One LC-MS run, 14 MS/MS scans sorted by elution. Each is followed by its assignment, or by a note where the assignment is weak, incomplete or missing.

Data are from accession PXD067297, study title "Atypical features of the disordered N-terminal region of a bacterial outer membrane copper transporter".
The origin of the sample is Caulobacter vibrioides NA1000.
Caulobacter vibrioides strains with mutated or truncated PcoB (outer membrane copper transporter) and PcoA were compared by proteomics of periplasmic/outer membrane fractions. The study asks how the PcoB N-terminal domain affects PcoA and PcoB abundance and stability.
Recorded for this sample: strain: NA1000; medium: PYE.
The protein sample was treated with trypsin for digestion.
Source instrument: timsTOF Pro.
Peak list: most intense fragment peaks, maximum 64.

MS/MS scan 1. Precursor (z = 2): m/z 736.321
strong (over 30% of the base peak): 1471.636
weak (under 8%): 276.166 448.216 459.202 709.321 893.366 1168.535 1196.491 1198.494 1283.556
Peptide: STN[Deamidated]AYNRTDGDTR - good
Modified residues: deamidation on N3
Elemental formula: C57H90N20O26
Taxon: Caulobacter vibrioides
Assigned peaks:
276.166,y2
448.216,y4
459.202,y8-NH3++
1168.535,y10
1196.491,b11
1283.556,y11
1471.636,prec

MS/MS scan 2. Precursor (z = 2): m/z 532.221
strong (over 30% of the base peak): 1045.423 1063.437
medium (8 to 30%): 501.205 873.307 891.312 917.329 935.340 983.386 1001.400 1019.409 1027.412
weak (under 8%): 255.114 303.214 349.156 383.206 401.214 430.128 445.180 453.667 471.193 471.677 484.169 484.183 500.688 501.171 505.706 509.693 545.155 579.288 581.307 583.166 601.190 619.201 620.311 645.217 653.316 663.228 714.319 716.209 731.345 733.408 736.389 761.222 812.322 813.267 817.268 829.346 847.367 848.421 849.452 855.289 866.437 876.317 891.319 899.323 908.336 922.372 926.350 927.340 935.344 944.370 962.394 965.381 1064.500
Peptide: TDDLYDRK and a calcium ion in place of two protons (+37.947 Da), position not fixed by the fragments - tentative
Assigned peaks:
303.214,y2
401.214,y3-NH3
581.307,y4
761.222,b6
829.346,y6-H2O
847.367,y6
899.323,b7-H2O
917.329,b7
944.370,y7-H2O
962.394,y7
1063.437,prec

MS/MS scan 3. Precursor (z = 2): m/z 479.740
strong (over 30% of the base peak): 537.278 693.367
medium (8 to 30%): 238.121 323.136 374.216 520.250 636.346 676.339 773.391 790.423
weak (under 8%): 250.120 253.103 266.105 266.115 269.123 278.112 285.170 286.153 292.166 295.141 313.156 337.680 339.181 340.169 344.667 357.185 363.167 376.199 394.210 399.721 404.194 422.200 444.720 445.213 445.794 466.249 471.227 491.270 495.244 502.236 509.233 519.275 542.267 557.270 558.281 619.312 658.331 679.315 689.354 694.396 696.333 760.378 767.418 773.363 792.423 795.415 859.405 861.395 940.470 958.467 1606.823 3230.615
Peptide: D[Dehydrated]APGVYAQR - good
Modified residues: dehydration on D1
Elemental formula: C42H63N13O13
Taxon: Caulobacter vibrioides
Assigned peaks:
238.121,a3
266.115,b3
286.153,y2-NH3
295.141,a4
323.136,b4
357.185,y3-NH3
363.167,internal YAQ
374.216,y3
394.210,a5
404.194,b5-H2O
422.200,b5
471.227,prec-NH3++
520.250,y4-NH3
537.278,y4
636.346,y5
676.339,y6-NH3
693.367,y6
773.391,y7-NH3
790.423,y7

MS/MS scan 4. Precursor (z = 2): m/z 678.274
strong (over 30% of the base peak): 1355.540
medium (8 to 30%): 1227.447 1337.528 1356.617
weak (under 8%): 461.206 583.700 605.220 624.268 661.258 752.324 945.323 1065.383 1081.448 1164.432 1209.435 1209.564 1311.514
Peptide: INSYGEQDTYK with a calcium ion in place of two protons (+37.947 Da) (unlocalised) - tentative
Assigned peaks:
461.206,b4-NH3
945.323,b8
1209.435,b10
1355.540,prec

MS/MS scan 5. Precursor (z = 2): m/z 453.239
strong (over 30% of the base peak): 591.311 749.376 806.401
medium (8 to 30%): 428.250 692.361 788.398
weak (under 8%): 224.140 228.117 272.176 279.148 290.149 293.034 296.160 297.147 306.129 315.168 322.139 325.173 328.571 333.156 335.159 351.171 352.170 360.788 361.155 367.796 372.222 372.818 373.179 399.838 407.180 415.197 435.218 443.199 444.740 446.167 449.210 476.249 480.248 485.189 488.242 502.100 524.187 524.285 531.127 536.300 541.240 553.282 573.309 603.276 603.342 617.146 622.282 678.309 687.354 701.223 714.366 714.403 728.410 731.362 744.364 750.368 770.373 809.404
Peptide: VGGTYLD[Dehydrated]AK - good
Modified residues: dehydration on D7
Elemental formula: C41H64N10O13
Taxon: Caulobacter vibrioides
Assigned peaks:
296.160,y5++
315.168,b4
322.139,internal GTY
428.250,y4
573.309,b6-H2O
591.311,b6
692.361,y6
731.362,y7-H2O
749.376,y7
788.398,y8-H2O
806.401,y8

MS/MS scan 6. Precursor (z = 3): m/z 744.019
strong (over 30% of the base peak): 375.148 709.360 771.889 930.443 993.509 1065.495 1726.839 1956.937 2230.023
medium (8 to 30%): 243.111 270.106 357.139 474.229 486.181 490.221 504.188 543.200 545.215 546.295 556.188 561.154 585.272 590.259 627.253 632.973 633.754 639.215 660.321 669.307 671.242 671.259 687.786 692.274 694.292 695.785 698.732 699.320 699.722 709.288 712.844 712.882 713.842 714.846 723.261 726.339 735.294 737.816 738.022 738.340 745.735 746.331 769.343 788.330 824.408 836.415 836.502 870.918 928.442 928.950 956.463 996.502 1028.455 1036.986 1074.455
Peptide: TGDTEGGAVQGTYGLNYGEK[Carbamidomethyl]R - speculative
Assigned peaks:
357.139,b4-H2O
375.148,b4
486.181,b5-H2O
504.188,b5
543.200,b6-H2O
546.295,y4
671.259,b8-H2O
709.360,y5
712.844,y12-H2O++
738.340,prec-NH3+++
788.330,b9
928.442,y17++
928.950,y17++ isotope
993.509,y8
1028.455,b20++
1074.455,b12
1726.839,y16
1956.937,y18
2230.023,prec

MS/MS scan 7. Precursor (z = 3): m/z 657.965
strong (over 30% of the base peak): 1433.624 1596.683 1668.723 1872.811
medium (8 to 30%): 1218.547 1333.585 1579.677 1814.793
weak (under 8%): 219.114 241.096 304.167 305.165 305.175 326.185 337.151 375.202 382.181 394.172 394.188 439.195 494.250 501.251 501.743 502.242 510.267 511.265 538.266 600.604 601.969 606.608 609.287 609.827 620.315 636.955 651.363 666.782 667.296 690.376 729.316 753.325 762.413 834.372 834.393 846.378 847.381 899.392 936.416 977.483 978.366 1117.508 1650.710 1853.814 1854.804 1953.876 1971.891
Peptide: VGFAYTDTDREN[Ammonia-loss]YNPAR - fair
Assigned peaks:
219.114,internal FA
304.167,b3
326.185,y3-NH3
375.202,b4
439.195,internal GFAY
501.743,y8++
538.266,b5
620.315,y5
667.296,y11++
846.378,y7
899.392,b16++
1117.508,y9
1218.547,y10
1333.585,y11
1579.677,y13-H2O
1650.710,y14-H2O
1668.723,y14
1854.804,y16-H2O
1872.811,y16
1971.891,prec

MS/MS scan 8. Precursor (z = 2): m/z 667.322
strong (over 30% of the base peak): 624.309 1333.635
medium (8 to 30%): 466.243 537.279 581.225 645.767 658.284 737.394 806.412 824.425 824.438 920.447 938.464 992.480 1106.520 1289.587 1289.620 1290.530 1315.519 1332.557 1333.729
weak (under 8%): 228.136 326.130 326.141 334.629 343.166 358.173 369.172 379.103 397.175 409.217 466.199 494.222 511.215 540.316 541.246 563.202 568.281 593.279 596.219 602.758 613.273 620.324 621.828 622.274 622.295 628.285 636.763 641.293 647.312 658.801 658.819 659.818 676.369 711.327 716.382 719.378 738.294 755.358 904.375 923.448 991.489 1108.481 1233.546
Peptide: none found

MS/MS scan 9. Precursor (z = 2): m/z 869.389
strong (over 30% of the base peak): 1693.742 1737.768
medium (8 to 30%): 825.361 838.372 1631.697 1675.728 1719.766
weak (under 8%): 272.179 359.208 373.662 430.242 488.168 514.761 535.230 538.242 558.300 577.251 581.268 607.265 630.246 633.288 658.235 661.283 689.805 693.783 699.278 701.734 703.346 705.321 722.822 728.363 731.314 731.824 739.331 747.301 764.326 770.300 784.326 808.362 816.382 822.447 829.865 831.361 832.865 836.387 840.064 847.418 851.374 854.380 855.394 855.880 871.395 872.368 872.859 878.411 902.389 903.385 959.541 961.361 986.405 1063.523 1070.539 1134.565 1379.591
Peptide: not identified

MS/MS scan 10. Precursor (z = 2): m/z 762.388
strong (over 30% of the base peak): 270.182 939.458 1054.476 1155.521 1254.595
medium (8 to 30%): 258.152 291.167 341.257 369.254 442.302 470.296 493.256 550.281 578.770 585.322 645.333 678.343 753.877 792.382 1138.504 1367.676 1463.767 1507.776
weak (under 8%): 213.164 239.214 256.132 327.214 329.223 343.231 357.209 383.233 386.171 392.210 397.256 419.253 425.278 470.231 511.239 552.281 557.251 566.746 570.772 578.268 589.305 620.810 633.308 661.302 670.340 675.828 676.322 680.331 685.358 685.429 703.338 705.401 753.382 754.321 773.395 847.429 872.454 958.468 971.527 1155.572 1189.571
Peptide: GVLVTDFNQGTTSGK - firm
Modified residues: none
Elemental formula: C65H106N18O24
Taxon: Caulobacter vibrioides
Assigned peaks:
270.182,b3
291.167,y3
369.254,b4
392.210,y4
442.302,a5
470.231,y9++
470.296,b5
493.256,y5
550.281,y6
578.268,y11++
585.322,b6
675.828,y13-NH3++
678.343,y7
753.382,prec-H2O++
753.877,prec-NH3++
792.382,y8
939.458,y9
1054.476,y10
1138.504,y11-NH3
1155.521,y11
1254.595,y12
1367.676,y13

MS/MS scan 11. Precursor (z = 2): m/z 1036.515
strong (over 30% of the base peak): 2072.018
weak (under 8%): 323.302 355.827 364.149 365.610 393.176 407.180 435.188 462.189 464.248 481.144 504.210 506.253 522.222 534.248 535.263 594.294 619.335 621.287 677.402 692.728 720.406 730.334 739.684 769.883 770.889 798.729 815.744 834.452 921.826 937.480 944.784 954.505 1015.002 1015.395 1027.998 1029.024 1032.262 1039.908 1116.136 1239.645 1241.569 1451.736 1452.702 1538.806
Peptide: AEYAVSPDTAIYATATGN[Deamidated]KK - tentative
Assigned peaks:
364.149,b3
435.188,b4
534.248,b5
619.335,y6
621.287,b6
769.883,y15++
937.480,y9-NH3
954.505,y9
1027.998,prec-NH3++
1239.645,y12
1451.736,y14
2072.018,prec

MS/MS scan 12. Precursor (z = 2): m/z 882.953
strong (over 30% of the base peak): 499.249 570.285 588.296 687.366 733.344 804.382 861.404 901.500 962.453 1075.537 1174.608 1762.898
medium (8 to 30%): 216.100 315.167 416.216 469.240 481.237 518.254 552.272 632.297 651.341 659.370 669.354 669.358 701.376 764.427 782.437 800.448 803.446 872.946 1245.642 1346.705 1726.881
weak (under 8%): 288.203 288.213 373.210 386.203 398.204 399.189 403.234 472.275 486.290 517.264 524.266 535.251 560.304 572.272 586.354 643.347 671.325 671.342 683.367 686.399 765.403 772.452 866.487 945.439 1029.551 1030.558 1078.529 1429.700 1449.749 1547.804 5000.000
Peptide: unassigned

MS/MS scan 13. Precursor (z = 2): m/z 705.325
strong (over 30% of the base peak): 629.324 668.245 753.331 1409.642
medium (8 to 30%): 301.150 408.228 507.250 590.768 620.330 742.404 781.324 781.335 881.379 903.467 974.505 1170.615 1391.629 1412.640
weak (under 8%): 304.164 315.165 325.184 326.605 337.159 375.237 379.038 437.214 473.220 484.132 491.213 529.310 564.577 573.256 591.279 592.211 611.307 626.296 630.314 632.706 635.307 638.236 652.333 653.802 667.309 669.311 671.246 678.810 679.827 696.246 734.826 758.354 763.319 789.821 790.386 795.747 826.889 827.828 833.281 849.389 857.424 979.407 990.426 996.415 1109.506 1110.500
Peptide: SAAALDDLPEVER with an aluminium ion in place of three protons (+23.958 Da); the site is not settled - good
Taxon: Caulobacter vibrioides
Assigned peaks:
301.150,b4
304.164,y2
590.768,y10++
611.307,y5-H2O
626.296,y11++
629.324,y5
668.245,b7
742.404,y6
753.331,a8
763.319,b8-H2O
781.335,b8
857.424,y7
979.407,y8-NH3
996.415,y8
1109.506,y9
1409.642,prec

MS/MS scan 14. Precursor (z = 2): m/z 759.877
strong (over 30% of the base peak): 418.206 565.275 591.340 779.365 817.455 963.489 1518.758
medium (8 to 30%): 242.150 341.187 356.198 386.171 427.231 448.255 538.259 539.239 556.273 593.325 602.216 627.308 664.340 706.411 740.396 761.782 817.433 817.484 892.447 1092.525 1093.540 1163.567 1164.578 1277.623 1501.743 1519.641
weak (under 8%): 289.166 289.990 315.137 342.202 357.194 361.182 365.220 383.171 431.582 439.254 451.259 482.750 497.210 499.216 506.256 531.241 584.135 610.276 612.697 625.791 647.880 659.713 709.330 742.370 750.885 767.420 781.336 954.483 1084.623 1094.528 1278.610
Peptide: LQNAEAIDVFGEGR - firm
Modified residues: none
Elemental formula: C65H103N19O23
Taxon: Caulobacter vibrioides
Assigned peaks:
242.150,b2
356.198,b3
361.182,y3
418.206,y4
427.231,b4
538.259,b5-H2O
539.239,b5-NH3
556.273,b5
565.275,y5
610.276,b6-NH3
627.308,b6
664.340,y6
740.396,b7
750.885,prec-H2O++
779.365,y7
892.447,y8
954.483,b9
963.489,y9
1092.525,y10
1163.567,y11
1164.578,y11 isotope
1277.623,y12
1518.758,prec